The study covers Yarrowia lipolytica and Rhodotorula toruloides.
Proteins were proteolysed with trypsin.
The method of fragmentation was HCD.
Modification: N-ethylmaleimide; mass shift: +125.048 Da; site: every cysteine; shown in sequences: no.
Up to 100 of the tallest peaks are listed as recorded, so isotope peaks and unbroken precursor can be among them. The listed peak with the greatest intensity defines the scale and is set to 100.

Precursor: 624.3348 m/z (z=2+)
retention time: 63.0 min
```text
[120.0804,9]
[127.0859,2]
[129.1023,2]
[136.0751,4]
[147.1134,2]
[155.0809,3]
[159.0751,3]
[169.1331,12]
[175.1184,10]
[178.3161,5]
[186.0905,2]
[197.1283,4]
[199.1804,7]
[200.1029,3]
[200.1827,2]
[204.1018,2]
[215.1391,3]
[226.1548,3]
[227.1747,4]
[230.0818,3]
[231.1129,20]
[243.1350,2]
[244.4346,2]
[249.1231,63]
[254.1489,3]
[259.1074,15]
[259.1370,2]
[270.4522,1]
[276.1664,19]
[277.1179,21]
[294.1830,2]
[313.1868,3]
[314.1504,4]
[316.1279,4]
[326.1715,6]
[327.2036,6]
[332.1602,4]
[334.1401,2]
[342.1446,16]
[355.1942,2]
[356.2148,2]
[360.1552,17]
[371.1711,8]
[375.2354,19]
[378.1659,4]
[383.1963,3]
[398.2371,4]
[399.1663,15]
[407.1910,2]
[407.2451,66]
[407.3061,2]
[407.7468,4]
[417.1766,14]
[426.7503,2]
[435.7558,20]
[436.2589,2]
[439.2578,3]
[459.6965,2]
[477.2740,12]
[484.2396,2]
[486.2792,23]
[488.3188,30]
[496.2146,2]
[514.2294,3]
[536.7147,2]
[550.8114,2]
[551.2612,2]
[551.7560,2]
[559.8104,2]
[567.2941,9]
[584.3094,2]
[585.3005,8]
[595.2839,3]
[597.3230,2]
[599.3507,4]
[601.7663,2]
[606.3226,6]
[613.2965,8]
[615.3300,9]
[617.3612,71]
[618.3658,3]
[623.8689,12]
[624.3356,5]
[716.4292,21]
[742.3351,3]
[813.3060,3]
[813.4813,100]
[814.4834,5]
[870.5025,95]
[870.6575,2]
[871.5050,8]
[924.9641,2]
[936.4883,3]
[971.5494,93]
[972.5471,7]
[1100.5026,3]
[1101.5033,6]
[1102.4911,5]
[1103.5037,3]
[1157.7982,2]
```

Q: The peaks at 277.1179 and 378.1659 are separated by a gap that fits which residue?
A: The residue matching the gap of 101.0480 is threonine (T), residue mass 101.0477.

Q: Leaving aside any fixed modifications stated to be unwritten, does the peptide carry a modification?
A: No, there is none to report.

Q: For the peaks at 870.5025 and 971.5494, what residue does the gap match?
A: Gap 101.0469: threonine (T), residue mass 101.0477.

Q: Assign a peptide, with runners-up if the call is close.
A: EFTGPVELVTR
Estimated confidence: high

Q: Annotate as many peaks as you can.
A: y7 = 813.4813, y8 = 870.5025, y9 = 971.5494, y5 = 617.3612, y7²⁺ = 407.2451, a2 = 249.1231, y4 = 488.3188, y9²⁺ = 486.2792, b2 = 277.1179, y6 = 716.4292, y8²⁺ = 435.7558, y3 = 375.2354, y2 = 276.1664, b3-H2O = 360.1552, b2-H2O = 259.1074, b4-H2O = 417.1766, internal PV-CO = 169.1331, y9-H2O²⁺ = 477.2740, y1 = 175.1184, imm. F = 120.0804, precursor-H2O²⁺ = 615.3300, b6-H2O = 613.2965, y8 M+1 = 871.5050, y9 M+1 = 972.5471, internal PVE = 326.1715, y7 M+1 = 814.4834, precursor²⁺ = 624.3356, b3 = 378.1659, y7²⁺ M+1 = 407.7468, internal PV = 197.1283, y7-H2O²⁺ = 398.2371, y5-H2O = 599.3507, internal GPV = 254.1489, b5-H2O = 514.2294, internal TG = 159.0751, internal GP = 155.0809, internal EL-CO = 215.1391, y5 M+1 = 618.3658, b7-H2O = 742.3351, internal PVEL = 439.2578, internal EL = 243.1350, y2-NH3 = 259.1370, y10-H2O²⁺ = 550.8114, internal GP-CO = 127.0859, internal TGPV = 355.1942, y10²⁺ = 559.8104, y8²⁺ M+1 = 436.2589, y8-H2O²⁺ = 426.7503

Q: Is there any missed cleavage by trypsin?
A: No, none.

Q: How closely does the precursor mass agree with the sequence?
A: Error -0.6 ppm vs. calculated m/z 624.3352.